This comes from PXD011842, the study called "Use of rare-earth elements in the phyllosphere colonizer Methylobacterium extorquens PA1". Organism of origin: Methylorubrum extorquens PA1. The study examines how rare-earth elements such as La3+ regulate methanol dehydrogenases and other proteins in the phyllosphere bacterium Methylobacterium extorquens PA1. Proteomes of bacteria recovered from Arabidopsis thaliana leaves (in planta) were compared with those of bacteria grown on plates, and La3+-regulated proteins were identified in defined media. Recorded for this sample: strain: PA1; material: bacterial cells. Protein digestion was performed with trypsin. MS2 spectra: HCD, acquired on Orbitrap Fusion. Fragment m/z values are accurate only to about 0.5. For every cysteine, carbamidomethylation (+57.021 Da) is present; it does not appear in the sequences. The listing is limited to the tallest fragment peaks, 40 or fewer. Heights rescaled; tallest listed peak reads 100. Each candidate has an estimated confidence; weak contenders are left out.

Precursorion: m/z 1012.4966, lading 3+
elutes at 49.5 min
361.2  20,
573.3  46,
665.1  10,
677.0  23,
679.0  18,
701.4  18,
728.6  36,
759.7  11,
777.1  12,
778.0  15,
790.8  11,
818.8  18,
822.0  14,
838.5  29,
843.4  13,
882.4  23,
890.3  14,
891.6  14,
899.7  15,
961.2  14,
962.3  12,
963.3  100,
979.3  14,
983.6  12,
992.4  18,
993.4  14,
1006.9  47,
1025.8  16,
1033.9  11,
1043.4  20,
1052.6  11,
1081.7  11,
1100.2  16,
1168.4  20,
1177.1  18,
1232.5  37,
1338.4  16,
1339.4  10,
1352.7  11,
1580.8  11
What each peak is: 361.2: y3 +GER | 573.3: y5 +PD | 701.4: y6 +Q | 838.5: y7 +H | 1052.6: y9 +TL | 1352.7: y12 +GGW | 677.0: y12++ | 1580.8: y14 +VE | 790.8: y14++ | 1025.8: y19++ | 679.0: b12++ | 728.6: b13++ +V | 778.0: b14++ +V | 899.7: b17++ +EGG | 992.4: b18++ +W | 1043.4: b19++ +T | 1168.4: b21++ +LH | 1232.5: b22++ +Q | 822.0: b22+++ | 1338.4: b24++ +PD | 983.6: b18-H2O++ | 1006.9: parent-H2O+++
First choice: IKNQMVRDEAGNVVEGGWTLHQPDGER
Confidence: confident, 99%
Monoisotopic mass: 3034.4679 Da
Precursor neutral mass: 3034.468 Da